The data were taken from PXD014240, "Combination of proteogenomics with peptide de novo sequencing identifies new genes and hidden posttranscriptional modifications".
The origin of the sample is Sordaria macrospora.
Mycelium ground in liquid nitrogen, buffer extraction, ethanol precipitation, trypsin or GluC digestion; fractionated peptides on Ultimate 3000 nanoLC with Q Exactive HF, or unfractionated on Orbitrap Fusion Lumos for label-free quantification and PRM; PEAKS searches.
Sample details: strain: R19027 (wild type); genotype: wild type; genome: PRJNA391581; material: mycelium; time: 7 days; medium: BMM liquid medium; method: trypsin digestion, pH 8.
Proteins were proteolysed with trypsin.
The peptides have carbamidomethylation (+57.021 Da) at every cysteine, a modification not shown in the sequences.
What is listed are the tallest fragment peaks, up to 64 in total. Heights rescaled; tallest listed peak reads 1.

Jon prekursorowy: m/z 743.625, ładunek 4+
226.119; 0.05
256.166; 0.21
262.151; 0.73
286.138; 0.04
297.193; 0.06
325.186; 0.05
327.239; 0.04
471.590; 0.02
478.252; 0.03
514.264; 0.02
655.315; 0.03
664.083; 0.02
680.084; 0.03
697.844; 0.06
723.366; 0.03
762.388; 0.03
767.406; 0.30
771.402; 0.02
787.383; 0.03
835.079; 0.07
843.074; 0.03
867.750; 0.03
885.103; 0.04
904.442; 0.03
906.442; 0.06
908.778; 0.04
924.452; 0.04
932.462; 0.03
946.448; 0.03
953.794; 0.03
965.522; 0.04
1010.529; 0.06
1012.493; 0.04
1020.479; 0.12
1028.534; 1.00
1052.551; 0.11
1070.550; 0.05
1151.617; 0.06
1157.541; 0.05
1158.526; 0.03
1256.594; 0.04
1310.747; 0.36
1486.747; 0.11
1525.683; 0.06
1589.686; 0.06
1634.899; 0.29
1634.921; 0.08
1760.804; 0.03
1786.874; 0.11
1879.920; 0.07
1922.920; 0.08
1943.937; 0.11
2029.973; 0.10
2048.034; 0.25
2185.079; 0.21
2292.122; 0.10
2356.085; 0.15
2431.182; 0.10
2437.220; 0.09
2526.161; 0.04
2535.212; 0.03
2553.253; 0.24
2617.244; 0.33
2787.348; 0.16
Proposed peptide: LAAVDAM(+15.99)VHPFFDELRDPSTRLPDSR (0.90)
Chemical formula: C130H203N37O41S
Intensity explained: 54%
Backbone bonds with an ion: 10 of 25
Protein match: Protein kinase domain-containing protein (SMACR_04408, A0A8S8ZN98)
Measured neutral mass: 2970.471 Da
Residues whose order the peaks leave open: L1-A2, D5-A6, M7-V8, P10-D13, L15-D17, P18-D24, S25-R26
Annotated peaks: b3 256.166 | y2 262.151 | internal-AVD 286.138 | y12³⁺ 471.590 | internal-DELR 514.264 | y13-H2O²⁺ 762.388 | y13²⁺ 771.402 | b9-H2O 906.442 | b9 924.452 | y9-H2O 1010.529 | b18-NH3²⁺ 1012.493 | y9 1028.534 | y15-NH3 1786.874 | b17 1943.937 | y17 2048.034 | y18 2185.079 | y20 2431.182 | y22-CH4SO 2553.253 | y22 2617.244 | y24 2787.348